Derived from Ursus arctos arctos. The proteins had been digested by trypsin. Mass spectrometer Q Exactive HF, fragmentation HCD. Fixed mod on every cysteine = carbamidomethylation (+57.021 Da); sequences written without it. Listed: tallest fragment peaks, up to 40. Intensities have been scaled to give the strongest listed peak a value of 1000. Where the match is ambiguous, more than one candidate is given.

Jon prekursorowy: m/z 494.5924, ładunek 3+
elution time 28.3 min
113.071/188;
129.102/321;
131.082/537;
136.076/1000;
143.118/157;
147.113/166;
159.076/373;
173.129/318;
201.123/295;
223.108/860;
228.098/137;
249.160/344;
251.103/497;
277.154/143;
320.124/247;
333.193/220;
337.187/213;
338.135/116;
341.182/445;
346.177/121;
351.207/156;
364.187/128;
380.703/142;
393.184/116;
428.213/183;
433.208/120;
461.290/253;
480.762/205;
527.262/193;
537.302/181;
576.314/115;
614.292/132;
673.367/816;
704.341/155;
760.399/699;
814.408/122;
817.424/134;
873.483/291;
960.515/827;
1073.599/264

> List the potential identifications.
ASSYLSLSPDKWK - high

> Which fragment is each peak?
y1 +K 147.113; y2 +W 333.193; y3 +K 461.290; y4 +D 576.314; y5 +P 673.367; y5++ 337.187; y6 +S 760.399; y6++ 380.703; y7 +L 873.483; y8 +S 960.515; y8++ 480.762; y9 +L 1073.599; y9++ 537.302; b2 +AS 159.076; y1-H2O 129.102; b3-H2O 228.098; a2 131.082; internal LS-CO 173.129; internal LS 201.123; internal SY-CO 223.108; internal YL-CO 249.160; internal SY 251.103; internal YL 277.154; internal SSY-H2O 320.124; internal SSY 338.135; internal PDK 341.182; internal SYL-H2O 346.177; internal SYL 364.187; internal SPDK 428.213; internal PDKW 527.262; Y immonium 136.076

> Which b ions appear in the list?
b2.